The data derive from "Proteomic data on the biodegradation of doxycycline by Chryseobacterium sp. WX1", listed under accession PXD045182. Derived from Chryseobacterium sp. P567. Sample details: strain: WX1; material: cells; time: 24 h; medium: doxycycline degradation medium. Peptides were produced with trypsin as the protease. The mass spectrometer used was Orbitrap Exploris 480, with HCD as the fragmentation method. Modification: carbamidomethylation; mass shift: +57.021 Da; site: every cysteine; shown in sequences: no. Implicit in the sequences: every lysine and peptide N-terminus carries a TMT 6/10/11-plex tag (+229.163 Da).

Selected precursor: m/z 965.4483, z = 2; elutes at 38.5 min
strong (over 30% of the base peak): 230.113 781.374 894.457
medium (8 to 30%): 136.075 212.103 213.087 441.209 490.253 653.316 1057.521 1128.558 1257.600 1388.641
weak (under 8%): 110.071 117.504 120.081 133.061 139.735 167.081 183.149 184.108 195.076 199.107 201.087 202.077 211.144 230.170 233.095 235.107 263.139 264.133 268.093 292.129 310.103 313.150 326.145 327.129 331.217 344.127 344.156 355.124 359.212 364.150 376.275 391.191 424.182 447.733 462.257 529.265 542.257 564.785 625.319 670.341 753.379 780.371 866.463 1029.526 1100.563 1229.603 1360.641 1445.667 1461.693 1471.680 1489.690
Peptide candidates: {"EMYQIYAEMTPNPN": 0.99}
Modifications: only the fixed ones; Matched intensity: 87%; Cleavages seen: 13 of 13; Cleavage: one end was not made by the enzyme
Fragment assignments:
| m/z | ion |
|---|---|
| 133.061 | y1+ |
| 230.113 | y2+ |
| 344.156 | y3+ |
| 441.209 | y4+ |
| 542.257 | y5+ |
| 359.212 | b1+ |
| 490.253 | b2+ |
| 653.316 | b3+ |
| 781.374 | b4+ |
| 894.457 | b5+ |
| 1057.521 | b6+ |
| 1128.558 | b7+ |
| 1257.600 | b8+ |
| 1388.641 | b9+ |
| 1489.690 | b10+ |
| 212.103 | y2-H2O+ |
| 213.087 | y2-NH3+ |
| 326.145 | y3-H2O+ |
| 327.129 | y3-NH3+ |
| 424.182 | y4-NH3+ |
| 1471.680 | b10-H2O+ |
| 331.217 | a1+ |
| 462.257 | a2+ |
| 625.319 | a3+ |
| 753.379 | a4+ |
| 866.463 | a5+ |
| 1029.526 | a6+ |
| 1100.563 | a7+ |
| 1229.603 | a8+ |
| 1360.641 | a9+ |
| 1461.693 | a10+ |
| 199.107 | internal TP |
| 201.087 | internal AE |
| 233.095 | internal MT |
| 235.107 | internal YA |
| 264.133 | internal YQ-CO |
| 292.129 | internal YQ |
| 313.150 | internal TPN |
| 364.150 | internal YAE |
| 136.075 | imm. Y |
| 230.170 | whole tag |